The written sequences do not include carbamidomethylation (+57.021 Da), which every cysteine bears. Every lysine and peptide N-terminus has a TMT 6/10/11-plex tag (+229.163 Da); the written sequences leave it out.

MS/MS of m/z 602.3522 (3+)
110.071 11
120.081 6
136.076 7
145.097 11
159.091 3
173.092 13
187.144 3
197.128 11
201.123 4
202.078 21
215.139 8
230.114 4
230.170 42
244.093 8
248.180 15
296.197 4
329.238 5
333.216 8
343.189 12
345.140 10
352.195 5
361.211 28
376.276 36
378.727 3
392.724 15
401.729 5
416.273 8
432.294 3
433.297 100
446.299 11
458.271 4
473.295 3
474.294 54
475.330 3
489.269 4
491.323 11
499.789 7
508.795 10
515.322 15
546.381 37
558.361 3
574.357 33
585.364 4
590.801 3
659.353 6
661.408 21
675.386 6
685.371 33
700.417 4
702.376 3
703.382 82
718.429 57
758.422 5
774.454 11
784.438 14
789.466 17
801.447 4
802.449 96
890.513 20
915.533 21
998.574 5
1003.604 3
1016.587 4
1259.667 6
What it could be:
* VSGQ(+0.98)TVITAGDLGK, 95%
Modified residues: deamidation on Q4
Bond coverage: 12 of 13
Precursor neutral mass: 1804.035 Da
Residues whose order the peaks leave open: Q4-T5
Peak labels: 145.097: internal-TA-CO, 173.092: internal-TA, 187.144: internal-IT-CO, 197.128: internal-IT-H2O, 201.123: internal-TV, 215.139: internal-IT, 230.114: internal-TAG, 230.170: whole tag, 244.093: internal-AGD, 329.238: b1, 345.140: internal-TAGD, 376.276: y1, 416.273: b2, 433.297: y2, 473.295: b3, 546.381: y3, 661.408: y4, 675.386: a5, 685.371: b5-H2O, 700.417: y5-H2O, 703.382: b5, 718.429: y5, 774.454: a6, 784.438: b6-H2O, 789.466: y6, 802.449: b6, 890.513: y7, 915.533: b7, 998.574: b8-H2O, 1003.604: y8, 1016.587: b8, 1259.667: b11

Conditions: The sample material stems from Chryseobacterium sp. P567. Experimental condition: strain: WX1; material: cells; time: 24 h; medium: doxycycline degradation medium. Digestion was done with trypsin. Fragmentation by HCD; spectra measured on Orbitrap Exploris 480.